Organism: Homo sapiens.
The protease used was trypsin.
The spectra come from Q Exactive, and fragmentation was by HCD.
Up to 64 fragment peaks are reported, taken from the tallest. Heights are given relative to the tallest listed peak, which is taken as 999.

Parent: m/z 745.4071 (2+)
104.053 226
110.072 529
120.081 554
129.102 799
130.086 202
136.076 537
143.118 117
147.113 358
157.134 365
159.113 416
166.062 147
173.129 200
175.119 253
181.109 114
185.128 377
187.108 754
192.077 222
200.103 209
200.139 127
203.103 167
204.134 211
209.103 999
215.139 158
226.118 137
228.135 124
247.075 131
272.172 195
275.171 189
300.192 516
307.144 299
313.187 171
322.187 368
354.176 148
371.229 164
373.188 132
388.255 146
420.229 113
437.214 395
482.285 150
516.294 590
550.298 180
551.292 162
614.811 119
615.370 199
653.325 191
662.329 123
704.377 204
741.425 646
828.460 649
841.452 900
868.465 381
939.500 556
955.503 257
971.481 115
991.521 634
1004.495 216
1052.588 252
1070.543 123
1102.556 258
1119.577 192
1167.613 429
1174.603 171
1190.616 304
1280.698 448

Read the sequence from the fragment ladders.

The precursor's neutral mass is 1488.800 Da, given m/z 745.4071 and charge 2+.

y series, C-terminal residue first, counted from water plus a proton (19.018):
y1 147.113: +128.095 = K
y2 204.134: +57.021 = G
y3 275.171: +71.037 = A
y4 388.255: +113.084 = L/I
y ion 741.425: +353.170 = a gap of unknown composition
y ion 828.460: +87.035 = S
y ion 991.521: +163.061 = Y
y ion 1119.577: +128.056 = Q
y ion 1190.616: +71.039 = A
Spacing between the final y ion and MH+: 299.19 = a gap of unknown composition

Stepping through the b ions from the N-terminus, beginning from a proton (1.007):
b2 187.108: +186.101 = a gap that fits S + V (order open)
b3 300.192: +113.084 = L/I
b4 371.229: +71.037 = A
b ion 1102.556: +731.327 = a gap of unknown composition

Reading, N- to C-terminus: [gap 186.101]LAQYS[gap 353.170]LAGK (unresolved stretches are given as masses). L is written for L/I.

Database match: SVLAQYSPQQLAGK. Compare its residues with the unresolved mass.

Gap 186.101 -> SV (186.100)
Gap 353.170 -> PQQ (353.170)
Calculated mass 1488.794 Da; observed 1488.800 Da.

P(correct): 0.99
Fragment ions: y1-H2O (129.102), y1-NH3 (130.086), imm(Y) (136.076), y1 (147.113), a2 (159.113), b2 (187.108), y2 (204.134), y3 (275.171), b3 (300.192), int. LAQ (313.187), int. PQQ (354.176), b4 (371.229), y4 (388.255), y10-H2O^2+ (551.292), y7 (741.425), y8 (828.460), y9 (991.521), b10 (1102.556), y10 (1119.577), y11 (1190.616)